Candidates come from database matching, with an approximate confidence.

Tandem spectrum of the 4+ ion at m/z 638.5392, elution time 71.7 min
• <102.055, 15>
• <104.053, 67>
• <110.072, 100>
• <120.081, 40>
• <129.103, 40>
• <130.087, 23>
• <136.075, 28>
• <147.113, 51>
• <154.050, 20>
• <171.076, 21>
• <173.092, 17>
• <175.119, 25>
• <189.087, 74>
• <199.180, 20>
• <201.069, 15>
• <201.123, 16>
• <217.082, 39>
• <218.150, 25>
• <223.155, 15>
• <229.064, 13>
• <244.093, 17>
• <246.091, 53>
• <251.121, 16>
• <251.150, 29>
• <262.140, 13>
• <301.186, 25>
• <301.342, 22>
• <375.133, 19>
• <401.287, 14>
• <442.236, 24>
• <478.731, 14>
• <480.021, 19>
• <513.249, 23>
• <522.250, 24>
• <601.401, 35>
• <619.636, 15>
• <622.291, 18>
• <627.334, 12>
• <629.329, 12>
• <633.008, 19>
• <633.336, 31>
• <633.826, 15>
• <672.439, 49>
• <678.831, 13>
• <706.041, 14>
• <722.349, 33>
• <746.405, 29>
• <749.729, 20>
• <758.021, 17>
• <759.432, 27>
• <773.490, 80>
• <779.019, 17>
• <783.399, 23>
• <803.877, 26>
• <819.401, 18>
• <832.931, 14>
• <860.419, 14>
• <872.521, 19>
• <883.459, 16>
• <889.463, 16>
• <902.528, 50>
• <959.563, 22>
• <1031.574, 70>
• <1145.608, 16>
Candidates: {"SEMEM[Oxidation]AHLYSLCDAAHAQTEVAK": "tentative", "SEM[Oxidation]EMAHLYSLCDAAHAQTEVAK": "doubtful"}
The peaks do not settle the modification site.
Peak annotations (best match):
• <102.055, 15> (imm. E)
• <104.053, 67> (imm. M)
• <110.072, 100> (imm. H)
• <120.081, 40> (unknown)
• <129.103, 40> (y1-H2O)
• <130.087, 23> (y1-NH3)
• <136.075, 28> (imm. Y)
• <147.113, 51> (y1)
• <154.050, 20> (unknown)
• <171.076, 21> (unknown)
• <173.092, 17> (unknown)
• <175.119, 25> (unknown)
• <189.087, 74> (a2)
• <199.180, 20> (unknown)
• <201.069, 15> (unknown)
• <201.123, 16> (y2-NH3)
• <217.082, 39> (b2)
• <218.150, 25> (y2)
• <223.155, 15> (unknown)
• <229.064, 13> (unknown)
• <244.093, 17> (unknown)
• <246.091, 53> (unknown)
• <251.121, 16> (unknown)
• <251.150, 29> (unknown)
• <262.140, 13> (unknown)
• <301.186, 25> (unknown)
• <301.342, 22> (unknown)
• <375.133, 19> (unknown)
• <401.287, 14> (unknown)
• <442.236, 24> (y8++)
• <478.731, 14> (unknown)
• <480.021, 19> (unknown)
• <513.249, 23> (unknown)
• <522.250, 24> (unknown)
• <601.401, 35> (unknown)
• <619.636, 15> (y17+++)
• <622.291, 18> (y12++)
• <627.334, 12> (unknown)
• <629.329, 12> (unknown)
• <633.008, 19> (unknown)
• <633.336, 31> (unknown)
• <633.826, 15> (unknown)
• <672.439, 49> (unknown)
• <678.831, 13> (y13++)
• <706.041, 14> (unknown)
• <722.349, 33> (y14++)
• <746.405, 29> (y7)
• <749.729, 20> (unknown)
• <758.021, 17> (unknown)
• <759.432, 27> (unknown)
• <773.490, 80> (unknown)
• <779.019, 17> (y21+++)
• <783.399, 23> (unknown)
• <803.877, 26> (y15++)
• <819.401, 18> (unknown)
• <832.931, 14> (unknown)
• <860.419, 14> (y16++)
• <872.521, 19> (unknown)
• <883.459, 16> (y8)
• <889.463, 16> (unknown)
• <902.528, 50> (unknown)
• <959.563, 22> (unknown)
• <1031.574, 70> (unknown)
• <1145.608, 16> (unknown)
Probable co-eluting peptide: MNEETASLLLR (2+), giving 175.119 [y1], 246.091 [b2], 375.133 [b3], 401.287 [y3], 601.401 [y5], 672.439 [y6], 773.490 [y7], 902.528 [y8], 1031.574 [y9], 1145.608 [y10]

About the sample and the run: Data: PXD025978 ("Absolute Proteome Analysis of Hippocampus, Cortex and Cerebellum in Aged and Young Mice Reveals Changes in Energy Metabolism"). The sample was prepared from Mus musculus. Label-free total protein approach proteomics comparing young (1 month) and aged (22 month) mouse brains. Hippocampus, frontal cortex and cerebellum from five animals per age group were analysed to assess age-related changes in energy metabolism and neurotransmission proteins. Recorded for this sample: strain: C57BL/10J; extract: SDS lysate, MED FASP LysC and trypsin digest. Digestion protease: trypsin. For these measurements the instrument was Q Exactive HF and fragmentation was done by HCD.